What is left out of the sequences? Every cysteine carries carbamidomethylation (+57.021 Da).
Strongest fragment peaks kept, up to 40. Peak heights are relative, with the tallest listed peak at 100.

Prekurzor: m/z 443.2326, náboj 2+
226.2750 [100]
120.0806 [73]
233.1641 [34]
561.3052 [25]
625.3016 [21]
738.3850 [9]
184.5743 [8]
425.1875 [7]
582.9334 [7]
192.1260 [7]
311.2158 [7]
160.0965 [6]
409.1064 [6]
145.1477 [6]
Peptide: FLSLMM(ox)K [50%]; or FLSLM(ox)MK [45%]
Protein match: Uncharacterized protein (CHLRE_05g234637v5, A8JE07); Protein positions: 37-43; Organism: Chlamydomonas reinhardtii; Precursor neutral mass: 884.451 Da
Identified fragments, assuming the first: 120.08 -> imm F; 233.16 -> a2; 425.19 -> y3; 561.31 -> y5-CH4SO; 625.30 -> y5; 738.39 -> y6

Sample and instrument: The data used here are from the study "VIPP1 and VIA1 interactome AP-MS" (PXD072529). The study's record names Synechocystis sp. PCC 6803 and Chlamydomonas reinhardtii. Recorded for this sample: extract: co-immunoprecipitation eluate, in-gel trypsin digest. Digest: trypsin. Fragmentation was carried out by HCD.